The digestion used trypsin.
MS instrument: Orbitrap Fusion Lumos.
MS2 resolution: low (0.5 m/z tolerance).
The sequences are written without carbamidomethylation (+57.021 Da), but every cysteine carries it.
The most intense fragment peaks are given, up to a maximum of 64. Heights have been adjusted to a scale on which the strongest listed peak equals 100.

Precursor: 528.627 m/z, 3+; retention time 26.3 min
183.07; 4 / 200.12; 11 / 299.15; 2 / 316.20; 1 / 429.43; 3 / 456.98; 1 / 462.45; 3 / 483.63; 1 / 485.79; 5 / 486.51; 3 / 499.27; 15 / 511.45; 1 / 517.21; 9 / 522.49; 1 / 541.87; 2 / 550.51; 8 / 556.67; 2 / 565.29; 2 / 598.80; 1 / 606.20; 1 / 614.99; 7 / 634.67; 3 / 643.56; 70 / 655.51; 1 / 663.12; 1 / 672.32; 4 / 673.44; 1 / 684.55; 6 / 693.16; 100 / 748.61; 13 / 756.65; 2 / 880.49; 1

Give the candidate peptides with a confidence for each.
AQVGEELGKPFRPR [99%]

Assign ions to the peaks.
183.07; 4 [b2-NH3+] / 200.12; 11 [b2+] / 299.15; 2 [?] / 316.20; 1 [?] / 429.43; 3 [?] / 456.98; 1 [?] / 462.45; 3 [y12+++] / 483.63; 1 [?] / 485.79; 5 [y8++] / 486.51; 3 [?] / 499.27; 15 [y13-H2O+++ or y13-NH3+++] / 511.45; 1 [?] / 517.21; 9 [?] / 522.49; 1 [?] / 541.87; 2 [?] / 550.51; 8 [y9++] / 556.67; 2 [?] / 565.29; 2 [?] / 598.80; 1 [?] / 606.20; 1 [?] / 614.99; 7 [y10++] / 634.67; 3 [?] / 643.56; 70 [y11++] / 655.51; 1 [?] / 663.12; 1 [?] / 672.32; 4 [y5+] / 673.44; 1 [y5+ iso1] / 684.55; 6 [?] / 693.16; 100 [y12++] / 748.61; 13 [?] / 756.65; 2 [?] / 880.49; 1 [?]

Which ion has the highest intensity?
The signal at m/z 693.16 is annotated y12++: the last 12 residues (VGEELGKPFRPR), charge 2+.

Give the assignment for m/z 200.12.
m/z 200.12, ion b2+, the first 2 residues (AQ), charge 1+.

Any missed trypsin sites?
None were missed.